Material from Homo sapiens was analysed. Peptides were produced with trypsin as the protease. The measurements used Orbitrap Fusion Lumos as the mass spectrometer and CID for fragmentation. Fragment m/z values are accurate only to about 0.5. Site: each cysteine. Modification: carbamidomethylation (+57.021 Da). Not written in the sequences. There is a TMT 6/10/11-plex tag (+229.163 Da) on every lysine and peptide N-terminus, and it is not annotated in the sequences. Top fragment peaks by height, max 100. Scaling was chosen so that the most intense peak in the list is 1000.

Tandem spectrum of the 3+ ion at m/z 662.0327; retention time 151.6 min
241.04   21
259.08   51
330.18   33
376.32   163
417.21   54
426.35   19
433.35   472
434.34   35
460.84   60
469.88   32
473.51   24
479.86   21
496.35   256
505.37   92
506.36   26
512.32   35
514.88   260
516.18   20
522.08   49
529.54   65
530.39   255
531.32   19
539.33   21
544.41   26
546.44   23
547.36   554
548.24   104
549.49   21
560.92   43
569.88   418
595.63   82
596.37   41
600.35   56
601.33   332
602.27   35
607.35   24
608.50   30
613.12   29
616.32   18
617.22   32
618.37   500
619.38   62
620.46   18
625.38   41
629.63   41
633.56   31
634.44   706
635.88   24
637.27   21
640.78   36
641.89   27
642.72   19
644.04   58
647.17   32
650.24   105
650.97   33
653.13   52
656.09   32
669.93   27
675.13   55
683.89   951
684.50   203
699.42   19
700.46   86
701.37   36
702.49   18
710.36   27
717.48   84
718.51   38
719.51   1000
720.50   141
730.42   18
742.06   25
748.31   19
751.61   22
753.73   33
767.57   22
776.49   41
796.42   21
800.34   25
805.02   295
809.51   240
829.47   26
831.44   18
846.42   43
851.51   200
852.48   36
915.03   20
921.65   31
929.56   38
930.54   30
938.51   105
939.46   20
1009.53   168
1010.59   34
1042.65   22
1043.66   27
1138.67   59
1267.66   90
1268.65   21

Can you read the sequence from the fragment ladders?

Precursor at m/z 662.0327 and 3+, hence neutral mass 1983.076 Da.

Reading from the C-terminal end, the y series starts at water plus a proton (19.018):
y1 376.32: +357.30 = K(+229.16)
y2 433.35: +57.03 = G
y3 547.36: +114.01 = N
y4 618.37: +71.01 = A
y5 717.48: +99.11 = V
y6 846.42: +128.94 = E
The whole peptide (MH+) lies 1137.66 above the last y ion, matching unidentified residues

Reading the b ions from the N-terminus, with a proton (1.007) as the start:
b? 607.35: +606.34 = unidentified residues
b? 851.51: +244.16 = a gap that may be D + E, or F + P, or L/I + M, or M(+15.99) + P (this step gives no order)
b? 938.51: +87.00 = S
b? 1009.53: +71.02 = A
b? 1138.67: +129.14 = E
b? 1267.66: +128.99 = E

What the steps support is [gap 606.34][gap 244.16]SAEEVANGK; they leave the rest open.

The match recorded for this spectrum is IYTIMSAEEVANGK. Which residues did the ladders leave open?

- (+229.16)-IYT: calculated 606.358, observed 606.34
- IM: calculated 244.125, observed 244.16
Calculated mass 1983.075 Da; observed 1983.076 Da.

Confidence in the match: 99%
Annotated peaks: 719.51: b11(2+); 683.89: b10(2+); 634.44: b9(2+); 547.36: y3; 618.37: y4; 433.35: y2; 569.88: b8(2+); 601.33: y4-17; 805.02: b13(2+); 514.88: y8-18(2+); 496.35: b7-18(2+); 530.39: y3-17; 851.51: b5; 1009.53: b7; 376.32: y1; 938.51: b6; 548.24: y3 iso1; 505.37: b7(2+); 1267.66: b9; 700.46: y5-17; 717.48: y5; 619.38: y4 iso1; 1138.67: b8; 600.35: y4-18; 846.42: y6; 718.51: y5 iso1; 701.37: y5-17 iso1; 852.48: b5 iso1; 434.34: y2 iso1; 602.27: y4-17 iso1; 1010.59: b7 iso1; 829.47: y6-17; 607.35: b3; 1268.65: b9 iso1; 939.46: b6 iso1; 531.32: y3-17 iso1